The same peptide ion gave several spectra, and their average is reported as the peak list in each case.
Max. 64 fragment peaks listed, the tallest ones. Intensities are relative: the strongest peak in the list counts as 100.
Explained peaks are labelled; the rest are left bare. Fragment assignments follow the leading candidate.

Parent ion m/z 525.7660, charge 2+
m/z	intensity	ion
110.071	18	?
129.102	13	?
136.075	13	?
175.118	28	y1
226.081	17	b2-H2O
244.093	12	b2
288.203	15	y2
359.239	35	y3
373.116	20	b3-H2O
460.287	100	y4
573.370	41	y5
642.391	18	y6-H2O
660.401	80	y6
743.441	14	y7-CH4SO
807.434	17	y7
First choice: ENM[+15.9949]SLTALR
Match confidence: confident, 99%
Elemental formula: C42H75N13O16S
Source protein: Ribose import ATP-binding protein RbsA (rbsA, P04983)
Location: 349-357
Species: Escherichia coli
Residues whose order the peaks leave open: E1-N2

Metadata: The sample was prepared from Escherichia coli. Fragmentation was done with HCD.